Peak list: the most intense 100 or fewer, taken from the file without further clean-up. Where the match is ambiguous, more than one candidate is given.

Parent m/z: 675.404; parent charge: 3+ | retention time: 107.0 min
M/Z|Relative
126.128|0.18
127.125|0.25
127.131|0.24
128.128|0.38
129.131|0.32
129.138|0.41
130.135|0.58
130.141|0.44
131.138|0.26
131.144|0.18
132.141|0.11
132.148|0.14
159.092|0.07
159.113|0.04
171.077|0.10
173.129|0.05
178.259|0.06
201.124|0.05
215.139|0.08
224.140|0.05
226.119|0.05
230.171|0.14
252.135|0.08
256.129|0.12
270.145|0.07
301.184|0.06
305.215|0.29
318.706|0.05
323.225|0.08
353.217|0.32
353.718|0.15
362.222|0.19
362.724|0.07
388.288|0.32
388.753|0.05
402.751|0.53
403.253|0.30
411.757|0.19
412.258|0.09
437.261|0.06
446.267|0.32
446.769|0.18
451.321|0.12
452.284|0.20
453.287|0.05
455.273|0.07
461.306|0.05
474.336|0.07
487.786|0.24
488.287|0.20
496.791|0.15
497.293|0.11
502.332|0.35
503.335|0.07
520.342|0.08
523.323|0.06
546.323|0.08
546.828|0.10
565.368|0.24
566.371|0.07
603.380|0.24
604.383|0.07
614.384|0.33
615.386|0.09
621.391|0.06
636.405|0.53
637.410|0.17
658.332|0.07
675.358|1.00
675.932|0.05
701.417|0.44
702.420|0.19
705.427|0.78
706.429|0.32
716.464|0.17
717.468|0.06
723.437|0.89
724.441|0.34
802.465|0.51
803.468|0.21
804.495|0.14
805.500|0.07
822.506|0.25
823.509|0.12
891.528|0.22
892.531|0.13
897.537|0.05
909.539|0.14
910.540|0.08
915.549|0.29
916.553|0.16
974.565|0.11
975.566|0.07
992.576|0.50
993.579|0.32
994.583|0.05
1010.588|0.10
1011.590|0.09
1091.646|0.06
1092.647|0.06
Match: [TMTpro]-FLASVSTVLTSK[TMTpro]Y (tentative); or [TMTpro]-FIASVSTVLTSK[TMTpro]Y (tentative)
Leucine and isoleucine cannot be told apart here.
Precursor neutral mass: 2023.190 Da
Fragment assignments, assuming the first: tag reporter 126.128, tag reporter 127.125, tag reporter 127.131, tag reporter 128.128, tag reporter 129.131, tag reporter 129.138, tag reporter 130.135, tag reporter 130.141, tag reporter 131.138, tag reporter 131.144, tag reporter 132.141, tag reporter 132.148, internal TV-CO 173.129, internal TV 201.124, internal LT 215.139, cleaved tag 305.215, b(1)+ 452.284, b(1)+ isotope 453.287, internal SK[TMTpro]-H2O 502.332, internal SK[TMTpro]-H2O isotope 503.335, internal SK[TMTpro] 520.342, b(2)+ 565.368, b(2)+ isotope 566.371, internal TSK[TMTpro]-H2O 603.380, internal TSK[TMTpro]-H2O isotope 604.383, y(2)+ 614.384, y(2)+ isotope 615.386, internal TSK[TMTpro] 621.391, b(3)+ 636.405, b(3)+ isotope 637.410, y(3)+ 701.417, y(3)+ isotope 702.420, b(4)-H2O+ 705.427, b(4)-H2O+ isotope 706.429, b(4)+ 723.437, b(4)+ isotope 724.441, y(4)+ 802.465, y(4)+ isotope 803.468, b(5)-H2O+ 804.495, b(5)-H2O+ isotope 805.500, b(5)+ 822.506, b(5)+ isotope 823.509, b(6)-H2O+ 891.528, b(6)-H2O+ isotope 892.531, y(5)-H2O+ 897.537, b(6)+ 909.539, b(6)+ isotope 910.540, y(5)+ 915.549, y(5)+ isotope 916.553, b(7)-H2O+ 992.576, b(7)-H2O+ isotope 993.579, b(7)-H2O+ 2nd isotope 994.583, b(7)+ 1010.588, b(7)+ isotope 1011.590, b(8)-H2O+ 1091.646, b(8)-H2O+ isotope 1092.647

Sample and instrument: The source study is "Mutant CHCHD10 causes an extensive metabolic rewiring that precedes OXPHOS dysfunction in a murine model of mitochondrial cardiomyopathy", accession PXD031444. The sample comes from Mus musculus. Sample details: material: heart. Proteolysis: trypsin. Setup: Orbitrap Fusion Lumos, HCD.